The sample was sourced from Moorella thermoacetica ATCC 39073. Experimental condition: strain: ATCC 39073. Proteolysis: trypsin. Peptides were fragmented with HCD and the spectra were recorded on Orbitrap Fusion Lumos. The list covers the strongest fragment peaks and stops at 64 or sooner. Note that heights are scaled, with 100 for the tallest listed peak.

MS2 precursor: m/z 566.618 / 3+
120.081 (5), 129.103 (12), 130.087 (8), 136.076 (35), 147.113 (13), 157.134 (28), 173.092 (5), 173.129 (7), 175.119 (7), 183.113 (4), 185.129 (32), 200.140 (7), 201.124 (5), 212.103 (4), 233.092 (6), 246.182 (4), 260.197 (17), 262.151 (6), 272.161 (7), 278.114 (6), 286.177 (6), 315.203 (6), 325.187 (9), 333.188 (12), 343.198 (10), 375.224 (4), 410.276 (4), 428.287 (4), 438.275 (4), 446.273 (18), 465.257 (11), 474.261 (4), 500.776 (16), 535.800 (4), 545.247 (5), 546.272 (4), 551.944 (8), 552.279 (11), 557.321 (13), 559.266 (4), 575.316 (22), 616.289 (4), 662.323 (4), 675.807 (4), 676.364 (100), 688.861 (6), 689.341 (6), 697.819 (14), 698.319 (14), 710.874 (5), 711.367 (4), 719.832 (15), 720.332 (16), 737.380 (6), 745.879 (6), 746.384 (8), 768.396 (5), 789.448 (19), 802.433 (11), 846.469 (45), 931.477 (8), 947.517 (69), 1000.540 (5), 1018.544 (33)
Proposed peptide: YNLKPITTPEQDLK plus a calcium ion in place of two protons (+37.947 Da), site not determined (prob. 35%); alternatively anything else (prob. 65%)
What each peak is: 136.076 Y immonium | 260.197 y2 | 720.332 b12++ isotope | 719.832 b12++ | 147.113 y1 | 129.103 y1-H2O | 130.087 y1-NH3 | 278.114 b2 | 710.874 y12++ | 375.224 y3 | 662.323 b11++